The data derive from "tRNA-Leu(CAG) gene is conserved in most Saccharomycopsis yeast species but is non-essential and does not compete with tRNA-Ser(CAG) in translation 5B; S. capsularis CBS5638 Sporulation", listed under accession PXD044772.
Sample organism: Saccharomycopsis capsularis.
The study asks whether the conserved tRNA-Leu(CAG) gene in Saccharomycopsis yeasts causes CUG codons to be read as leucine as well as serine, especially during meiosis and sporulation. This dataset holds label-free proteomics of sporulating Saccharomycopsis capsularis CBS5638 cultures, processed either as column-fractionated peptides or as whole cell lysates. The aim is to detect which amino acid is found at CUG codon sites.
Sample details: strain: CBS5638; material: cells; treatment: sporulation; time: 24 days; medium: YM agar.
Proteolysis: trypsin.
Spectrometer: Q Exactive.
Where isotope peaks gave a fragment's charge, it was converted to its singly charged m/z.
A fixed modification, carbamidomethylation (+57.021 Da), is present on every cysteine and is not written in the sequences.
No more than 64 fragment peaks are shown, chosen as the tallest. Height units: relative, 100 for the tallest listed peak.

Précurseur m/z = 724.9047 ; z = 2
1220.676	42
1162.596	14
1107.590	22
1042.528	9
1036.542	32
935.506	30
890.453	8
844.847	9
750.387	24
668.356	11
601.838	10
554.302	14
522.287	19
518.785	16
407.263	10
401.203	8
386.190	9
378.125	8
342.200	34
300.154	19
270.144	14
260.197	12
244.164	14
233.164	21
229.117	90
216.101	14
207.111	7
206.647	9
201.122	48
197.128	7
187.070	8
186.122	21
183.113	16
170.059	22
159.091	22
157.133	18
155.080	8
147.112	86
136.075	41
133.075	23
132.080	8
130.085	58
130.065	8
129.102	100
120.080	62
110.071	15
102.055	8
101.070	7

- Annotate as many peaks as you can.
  [(102.055, "imm. E"), (120.080, "imm. F"), (129.102, "y1-H2O"), (130.085, "y1-NH3"), (147.112, "y1"), (186.122, "int(GK)"), (201.122, "a2"), (229.117, "b2"), (260.197, "y2"), (300.154, "int(N[Deamidated]LA)"), (342.200, "b3"), (407.263, "y3"), (518.785, "y9^2+"), (522.287, "y4"), (554.302, "y10^2+"), (601.838, "y11-H2O^2+"), (668.356, "y12^2+"), (1042.528, "b10"), (1107.590, "y10"), (1220.676, "y11")]

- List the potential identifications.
  #1 IN[Deamidated]LASGKIEDFLK | secure

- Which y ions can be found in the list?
  y1, y2, y3, y4, y9, y10, y11 and y12.

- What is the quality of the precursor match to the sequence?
  The m/z calculates to 724.9034, so the error is +1.8 ppm.

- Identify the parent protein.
  40S ribosomal protein S4 (DASC09_021130, A0AAV5QIW6, Saccharomycopsis crataegensis), residues 162 to 174.